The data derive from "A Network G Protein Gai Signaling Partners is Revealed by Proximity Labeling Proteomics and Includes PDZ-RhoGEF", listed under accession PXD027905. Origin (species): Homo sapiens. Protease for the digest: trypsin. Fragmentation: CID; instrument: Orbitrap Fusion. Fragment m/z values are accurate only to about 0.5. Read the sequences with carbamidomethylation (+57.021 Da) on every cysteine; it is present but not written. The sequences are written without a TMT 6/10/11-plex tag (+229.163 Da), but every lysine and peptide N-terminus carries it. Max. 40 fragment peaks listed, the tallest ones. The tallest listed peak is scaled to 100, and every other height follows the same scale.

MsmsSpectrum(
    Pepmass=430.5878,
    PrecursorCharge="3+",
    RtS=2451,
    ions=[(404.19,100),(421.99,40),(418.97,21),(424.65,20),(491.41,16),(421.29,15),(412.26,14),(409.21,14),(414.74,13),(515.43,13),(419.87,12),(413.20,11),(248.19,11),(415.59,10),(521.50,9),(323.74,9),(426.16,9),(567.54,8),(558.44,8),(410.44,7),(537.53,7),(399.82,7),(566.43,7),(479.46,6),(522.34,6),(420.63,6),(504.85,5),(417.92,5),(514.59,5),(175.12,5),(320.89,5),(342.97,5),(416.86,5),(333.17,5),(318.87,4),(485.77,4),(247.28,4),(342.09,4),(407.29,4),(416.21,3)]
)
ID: RLGSSQVASR (0.90)
Mods: only the fixed ones
Theoretical neutral mass: 1288.7414 Da
Matched intensity: 10%
Bond coverage: 2 of 9
Organism: Homo sapiens
Order not shown by the fragments: R1-V7, A8-S9
Ion assignments: 175.12: y1 | 333.17: y3 | 424.65: parent-H2O³⁺ | 479.46: b7²⁺ | 558.44: b9²⁺